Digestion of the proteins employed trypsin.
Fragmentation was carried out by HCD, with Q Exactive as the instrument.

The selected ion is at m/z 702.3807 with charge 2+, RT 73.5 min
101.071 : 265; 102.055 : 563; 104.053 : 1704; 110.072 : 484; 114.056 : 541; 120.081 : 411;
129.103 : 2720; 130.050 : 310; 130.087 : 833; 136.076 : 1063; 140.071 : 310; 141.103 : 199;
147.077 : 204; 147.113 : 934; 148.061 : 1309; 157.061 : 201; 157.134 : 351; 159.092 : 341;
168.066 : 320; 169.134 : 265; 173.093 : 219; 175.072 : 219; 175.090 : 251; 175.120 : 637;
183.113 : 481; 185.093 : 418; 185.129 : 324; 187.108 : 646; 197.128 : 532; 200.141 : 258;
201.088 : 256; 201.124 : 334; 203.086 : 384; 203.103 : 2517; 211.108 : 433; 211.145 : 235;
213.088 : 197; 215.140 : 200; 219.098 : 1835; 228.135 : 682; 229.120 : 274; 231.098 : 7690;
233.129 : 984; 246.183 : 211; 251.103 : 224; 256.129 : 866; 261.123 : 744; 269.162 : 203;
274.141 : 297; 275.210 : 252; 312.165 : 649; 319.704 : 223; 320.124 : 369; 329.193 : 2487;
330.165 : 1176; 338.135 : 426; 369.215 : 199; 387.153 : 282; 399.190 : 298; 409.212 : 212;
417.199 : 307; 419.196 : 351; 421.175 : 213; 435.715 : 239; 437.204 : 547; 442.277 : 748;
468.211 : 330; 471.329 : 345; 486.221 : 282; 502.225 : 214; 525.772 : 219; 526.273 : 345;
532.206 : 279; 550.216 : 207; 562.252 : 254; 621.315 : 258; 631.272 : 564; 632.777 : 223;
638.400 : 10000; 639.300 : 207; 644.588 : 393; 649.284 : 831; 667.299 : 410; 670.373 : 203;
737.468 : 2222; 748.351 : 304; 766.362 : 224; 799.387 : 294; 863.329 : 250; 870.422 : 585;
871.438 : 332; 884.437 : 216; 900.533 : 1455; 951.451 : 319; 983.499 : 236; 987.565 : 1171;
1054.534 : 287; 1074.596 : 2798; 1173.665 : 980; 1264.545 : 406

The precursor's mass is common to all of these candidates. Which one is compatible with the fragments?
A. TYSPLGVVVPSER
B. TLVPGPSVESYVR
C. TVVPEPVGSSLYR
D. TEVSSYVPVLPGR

Option D.

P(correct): 0.99
Ion assignments: immonium E 102.055; immonium Y 136.076; SS-CO internal 147.077; SS-H2O internal 157.061; VP-CO internal 169.134; SS internal 175.072; y1 175.120; VS internal 187.108; VP internal 197.128; EV-CO internal 201.124; a2 203.103; EV-H2O internal 211.108; LP internal 211.145; b2-H2O 213.088; EV internal 229.120; b2 231.098; SY internal 251.103; VSS-H2O internal 256.129; VSS internal 274.141; y3-NH3 312.165; y6 2+ 319.704; SSY-H2O internal 320.124; y3 329.193; b3 330.165; SSY internal 338.135; b4-H2O 399.190; b4 417.199; VSSY internal 437.204; y4 442.277; b5-H2O 486.221; y6 638.400; a6 639.300; b6-H2O 649.284; b6 667.299; y7 737.468; b7-H2O 748.351; b7 766.362; y8 900.533; y9 987.565; y10 1074.596; y11 1173.665